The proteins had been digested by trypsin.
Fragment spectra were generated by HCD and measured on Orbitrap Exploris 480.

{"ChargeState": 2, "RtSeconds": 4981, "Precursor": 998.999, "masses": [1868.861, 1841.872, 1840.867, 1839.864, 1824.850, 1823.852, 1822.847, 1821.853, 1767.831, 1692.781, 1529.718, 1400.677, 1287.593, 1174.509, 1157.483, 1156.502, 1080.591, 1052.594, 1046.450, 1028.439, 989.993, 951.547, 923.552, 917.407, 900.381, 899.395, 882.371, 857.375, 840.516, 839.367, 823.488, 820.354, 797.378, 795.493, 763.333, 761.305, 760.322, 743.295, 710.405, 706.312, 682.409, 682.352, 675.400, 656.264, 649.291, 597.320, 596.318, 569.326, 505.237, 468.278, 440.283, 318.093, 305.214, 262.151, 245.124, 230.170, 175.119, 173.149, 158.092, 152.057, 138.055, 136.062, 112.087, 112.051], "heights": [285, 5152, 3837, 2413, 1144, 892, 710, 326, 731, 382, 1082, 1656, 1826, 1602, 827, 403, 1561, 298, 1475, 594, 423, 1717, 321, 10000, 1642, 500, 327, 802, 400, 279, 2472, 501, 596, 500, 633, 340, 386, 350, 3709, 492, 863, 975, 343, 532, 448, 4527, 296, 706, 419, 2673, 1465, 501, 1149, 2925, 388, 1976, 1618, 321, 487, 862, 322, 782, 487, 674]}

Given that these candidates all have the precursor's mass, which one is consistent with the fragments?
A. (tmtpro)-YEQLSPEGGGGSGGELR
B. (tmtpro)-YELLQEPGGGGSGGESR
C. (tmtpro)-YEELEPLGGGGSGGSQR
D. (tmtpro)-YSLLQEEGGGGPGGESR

B: (tmtpro)-YELLQEPGGGGSGGESR. b and y ion matches: 6 for A, 19 for B, 6 for C and 6 for D.

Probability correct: 99%
Annotated peaks: R-NH3 immonium at 112.087 | y1-NH3 at 158.092 | y1 at 175.119 | y2-NH3 at 245.124 | y2 at 262.151 | intact tag at 305.214 | a1 at 440.283 | b1 at 468.278 | y5 at 505.237 | a2 at 569.326 | b2 at 597.320 | y7 at 649.291 | a3 at 682.409 | y8 at 706.312 | b3 at 710.405 | y9 at 763.333 | a4 at 795.493 | y10 at 820.354 | b4 at 823.488 | y11-H2O at 899.395 | y11-NH3 at 900.381 | y11 at 917.407 | a5 at 923.552 | b5 at 951.547 | precursor-H2O 2+ at 989.993 | y12-H2O at 1028.439 | y12 at 1046.450 | a6 at 1052.594 | b6 at 1080.591 | y13-H2O at 1156.502 | y13-NH3 at 1157.483 | y13 at 1174.509 | y14 at 1287.593 | y15 at 1400.677 | y16 at 1529.718